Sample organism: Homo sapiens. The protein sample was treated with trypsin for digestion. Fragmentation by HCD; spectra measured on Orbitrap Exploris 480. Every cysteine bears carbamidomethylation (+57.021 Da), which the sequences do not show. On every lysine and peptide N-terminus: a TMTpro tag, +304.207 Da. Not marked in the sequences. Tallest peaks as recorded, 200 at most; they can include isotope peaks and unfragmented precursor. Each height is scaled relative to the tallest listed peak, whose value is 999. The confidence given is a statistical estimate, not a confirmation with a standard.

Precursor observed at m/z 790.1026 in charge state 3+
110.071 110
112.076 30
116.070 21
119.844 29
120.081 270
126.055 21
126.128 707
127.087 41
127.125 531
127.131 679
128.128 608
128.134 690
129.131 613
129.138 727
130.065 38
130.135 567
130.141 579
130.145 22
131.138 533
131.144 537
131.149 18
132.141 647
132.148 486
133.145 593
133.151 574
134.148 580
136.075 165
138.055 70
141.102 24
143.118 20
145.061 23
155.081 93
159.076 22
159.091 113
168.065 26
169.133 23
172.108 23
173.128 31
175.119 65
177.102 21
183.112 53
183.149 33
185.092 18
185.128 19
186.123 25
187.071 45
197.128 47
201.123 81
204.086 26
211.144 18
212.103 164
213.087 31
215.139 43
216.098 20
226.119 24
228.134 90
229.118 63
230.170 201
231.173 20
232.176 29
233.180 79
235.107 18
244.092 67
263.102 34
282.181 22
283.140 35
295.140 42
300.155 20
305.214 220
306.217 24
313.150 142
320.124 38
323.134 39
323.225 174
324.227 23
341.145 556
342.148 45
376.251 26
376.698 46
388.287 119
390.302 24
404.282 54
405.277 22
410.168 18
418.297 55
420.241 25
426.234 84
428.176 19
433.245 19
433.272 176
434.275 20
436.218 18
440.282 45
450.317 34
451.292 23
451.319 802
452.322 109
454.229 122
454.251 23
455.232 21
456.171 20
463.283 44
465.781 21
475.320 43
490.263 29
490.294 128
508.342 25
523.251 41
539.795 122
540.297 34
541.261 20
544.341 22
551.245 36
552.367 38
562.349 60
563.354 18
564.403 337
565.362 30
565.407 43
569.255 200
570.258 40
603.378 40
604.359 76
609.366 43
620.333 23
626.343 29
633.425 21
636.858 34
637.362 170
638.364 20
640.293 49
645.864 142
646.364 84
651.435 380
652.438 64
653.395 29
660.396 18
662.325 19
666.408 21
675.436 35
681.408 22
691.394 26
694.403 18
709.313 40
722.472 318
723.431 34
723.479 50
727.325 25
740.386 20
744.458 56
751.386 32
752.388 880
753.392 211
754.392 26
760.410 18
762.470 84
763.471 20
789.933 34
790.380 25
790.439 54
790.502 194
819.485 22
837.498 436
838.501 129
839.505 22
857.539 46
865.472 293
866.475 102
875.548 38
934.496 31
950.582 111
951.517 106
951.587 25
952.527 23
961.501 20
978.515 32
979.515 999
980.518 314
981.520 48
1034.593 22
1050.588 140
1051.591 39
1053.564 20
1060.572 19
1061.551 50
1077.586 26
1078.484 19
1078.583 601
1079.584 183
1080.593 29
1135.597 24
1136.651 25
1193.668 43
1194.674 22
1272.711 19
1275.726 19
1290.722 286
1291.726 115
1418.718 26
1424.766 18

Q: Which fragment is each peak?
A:
* 120.081 = imm F
* 126.128 = reporter ion
* 127.087 = int(PG-CO)
* 127.125 = reporter ion
* 127.131 = reporter ion
* 128.128 = reporter ion
* 128.134 = reporter ion
* 129.131 = reporter ion
* 129.138 = reporter ion
* 130.135 = reporter ion
* 130.141 = reporter ion
* 130.145 = reporter ion
* 131.138 = reporter ion
* 131.144 = reporter ion
* 131.149 = reporter ion
* 132.141 = reporter ion
* 132.148 = reporter ion
* 133.145 = reporter ion
* 133.151 = reporter ion
* 134.148 = reporter ion
* 155.081 = int(PG)
* 159.076 = int(AS)
* 169.133 = int(VP-CO)
* 173.128 = int(SL-CO)
* 183.112 = int(SL-H2O)
* 187.071 = int(GE)
* 197.128 = int(VP)
* 201.123 = int(SL)
* 212.103 = int(PGG)
* 228.134 = int(LN)
* 229.118 = int(DL)
* 235.107 = int(FD-CO)
* 244.092 = int(GGE)
* 263.102 = int(FD)
* 300.155 = int(GEI)
* 305.214 = whole tag
* 306.217 = whole tag M+1
* 320.124 = int(GFD)
* 341.145 = int(PGGE)
* 342.148 = int(PGGE) M+1
* 405.277 = a_1
* 433.272 = b_1
* 434.275 = b_1 M+1
* 451.319 = y_1
* 452.322 = y_1 M+1
* 454.229 = int(PGGEI)
* 455.232 = int(PGGEI) M+1
* 490.294 = b_2
* 564.403 = y_2
* 565.407 = y_2 M+1
* 569.255 = int(PGGEID)
* 570.258 = int(PGGEID) M+1
* 609.366 = a_3
* 620.333 = b_3-NH3
* 633.425 = y_3-H2O
* 636.858 = y_10-H2O^2
* 637.362 = b_3
* 638.364 = b_3 M+1
* 645.864 = y_10^2
* 646.364 = y_10^2 M+1
* 651.435 = y_3
* 652.438 = y_3 M+1
* 722.472 = y_4
* 723.479 = y_4 M+1
* 752.388 = b_4
* 753.392 = b_4 M+1
* 754.392 = b_4 M+2
* 819.485 = y_5-H2O
* 837.498 = y_5
* 838.501 = y_5 M+1
* 839.505 = y_5 M+2
* 865.472 = b_5
* 866.475 = b_5 M+1
* 950.582 = y_6
* 951.517 = a_6
* 951.587 = y_6 M+1
* 952.527 = a_6 M+1
* 961.501 = b_6-H2O
* 979.515 = b_6
* 980.518 = b_6 M+1
* 981.520 = b_6 M+2
* 1050.588 = a_7
* 1051.591 = a_7 M+1
* 1060.572 = b_7-H2O
* 1061.551 = b_7-NH3
* 1078.583 = b_7
* 1079.584 = b_7 M+1
* 1080.593 = b_7 M+2
* 1136.651 = y_8
* 1193.668 = y_9
* 1194.674 = y_9 M+1
* 1272.711 = y_10-H2O
* 1290.722 = y_10
* 1291.726 = y_10 M+1
* 1418.718 = b_11

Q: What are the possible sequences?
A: QGFDLNVPGGEIDASLK (prob. 99%)

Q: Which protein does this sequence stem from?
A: Neuroblast differentiation-associated protein AHNAK (AHNAK, Q09666), residues 5040 to 5056.